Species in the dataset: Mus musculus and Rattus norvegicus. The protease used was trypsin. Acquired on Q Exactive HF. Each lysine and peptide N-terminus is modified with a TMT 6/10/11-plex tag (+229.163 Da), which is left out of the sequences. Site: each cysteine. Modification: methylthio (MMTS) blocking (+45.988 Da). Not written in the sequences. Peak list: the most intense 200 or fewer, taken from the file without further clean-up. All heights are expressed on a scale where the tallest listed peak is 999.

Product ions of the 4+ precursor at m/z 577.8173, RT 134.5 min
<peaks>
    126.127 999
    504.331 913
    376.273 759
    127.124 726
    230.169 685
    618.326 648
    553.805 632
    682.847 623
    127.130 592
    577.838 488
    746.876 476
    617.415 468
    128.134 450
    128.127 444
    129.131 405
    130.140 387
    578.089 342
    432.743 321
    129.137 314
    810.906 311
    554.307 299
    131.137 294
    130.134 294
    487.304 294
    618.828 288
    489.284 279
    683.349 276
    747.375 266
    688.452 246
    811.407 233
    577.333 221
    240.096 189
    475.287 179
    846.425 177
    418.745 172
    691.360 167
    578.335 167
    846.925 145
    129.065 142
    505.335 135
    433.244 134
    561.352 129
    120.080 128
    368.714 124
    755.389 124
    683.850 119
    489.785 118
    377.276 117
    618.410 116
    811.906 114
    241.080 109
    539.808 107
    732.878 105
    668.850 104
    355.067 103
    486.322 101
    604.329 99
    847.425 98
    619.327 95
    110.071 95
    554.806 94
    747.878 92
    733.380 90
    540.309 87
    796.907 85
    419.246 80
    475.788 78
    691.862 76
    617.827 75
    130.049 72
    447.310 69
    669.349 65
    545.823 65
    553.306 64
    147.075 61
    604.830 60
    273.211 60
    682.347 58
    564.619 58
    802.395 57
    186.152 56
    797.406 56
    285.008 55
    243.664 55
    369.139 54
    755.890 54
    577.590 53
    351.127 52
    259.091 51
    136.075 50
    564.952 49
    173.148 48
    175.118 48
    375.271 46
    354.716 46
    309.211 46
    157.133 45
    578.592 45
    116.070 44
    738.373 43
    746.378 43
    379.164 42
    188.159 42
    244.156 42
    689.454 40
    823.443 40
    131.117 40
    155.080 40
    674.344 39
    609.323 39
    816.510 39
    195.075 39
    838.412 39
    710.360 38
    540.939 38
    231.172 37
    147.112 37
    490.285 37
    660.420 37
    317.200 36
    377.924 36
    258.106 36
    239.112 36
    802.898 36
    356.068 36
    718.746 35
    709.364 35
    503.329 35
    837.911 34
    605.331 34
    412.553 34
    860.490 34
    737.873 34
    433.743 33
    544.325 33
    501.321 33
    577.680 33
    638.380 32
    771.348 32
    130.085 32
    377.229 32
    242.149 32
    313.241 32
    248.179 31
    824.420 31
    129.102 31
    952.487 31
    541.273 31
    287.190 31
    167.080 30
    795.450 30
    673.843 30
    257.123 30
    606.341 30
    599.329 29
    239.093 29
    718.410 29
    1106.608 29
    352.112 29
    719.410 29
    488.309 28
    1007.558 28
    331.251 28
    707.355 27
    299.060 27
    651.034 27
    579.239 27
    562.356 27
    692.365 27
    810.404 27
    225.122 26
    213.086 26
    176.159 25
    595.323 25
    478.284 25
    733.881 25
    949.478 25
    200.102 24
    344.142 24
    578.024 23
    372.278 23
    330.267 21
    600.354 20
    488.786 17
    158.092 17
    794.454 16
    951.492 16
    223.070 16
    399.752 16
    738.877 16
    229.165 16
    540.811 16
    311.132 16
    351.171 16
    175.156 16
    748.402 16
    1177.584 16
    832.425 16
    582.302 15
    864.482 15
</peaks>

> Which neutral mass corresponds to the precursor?
2307.240 Da; that is (m/z − 1.00728) times 4.

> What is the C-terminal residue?
K (lysine).

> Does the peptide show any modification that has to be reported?
No, there is none to report.

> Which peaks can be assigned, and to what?
376.273 → y1+
504.331 → y2+
617.415 → y3+
309.211 → y3++
688.452 → y4+
816.510 → y5+
379.164 → b1+
368.714 → b2++
864.482 → b3+
432.743 → b3++
489.284 → b4++
1106.608 → b5+
553.805 → b5++
618.326 → b6++
682.847 → b7++
746.876 → b8++
810.906 → b9++
846.425 → b10++
486.322 → y2-H2O+
487.304 → y2-NH3+
244.156 → y2-NH3++
718.410 → b2-H2O+
609.323 → b6-H2O++
673.843 → b7-H2O++
737.873 → b8-H2O++
802.395 → b9-NH3++
837.911 → b10-NH3++
351.171 → a1+
200.102 → int QA
240.096 → int EQ-H2O
241.080 → int EE-H2O
242.149 → int QL
257.123 → int QQ
258.106 → int EQ
259.091 → int EE
230.169 → cleaved tag
126.127 → reporter ion
127.124 → reporter ion
127.130 → reporter ion
128.127 → reporter ion
128.134 → reporter ion
129.131 → reporter ion
129.137 → reporter ion
130.134 → reporter ion
130.140 → reporter ion
131.137 → reporter ion
231.172 → cleaved tag iso1
377.276 → y1+ iso1
433.244 → b3++ iso1
433.743 → b3++ iso2
488.309 → y2-NH3+ iso1
489.785 → b4++ iso1
490.285 → b4++ iso2
505.335 → y2+ iso1
554.307 → b5++ iso1
554.806 → b5++ iso2
618.828 → b6++ iso1
619.327 → b6++ iso2
674.344 → b7-H2O++ iso1
683.349 → b7++ iso1
683.850 → b7++ iso2
689.454 → y4+ iso1
738.373 → b8-H2O++ iso1
738.877 → b8-H2O++ iso2
747.375 → b8++ iso1
747.878 → b8++ iso2
802.898 → b9-NH3++ iso1
811.407 → b9++ iso1
811.906 → b9++ iso2
838.412 → b10-NH3++ iso1
846.925 → b10++ iso1
847.425 → b10++ iso2

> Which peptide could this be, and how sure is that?
1. CKQLEEEQQALQK, very high, 99%

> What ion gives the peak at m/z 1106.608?
The peak at m/z 1106.608 belongs to b5+, i.e. the first 5 residues (CKQLE), charge 1+.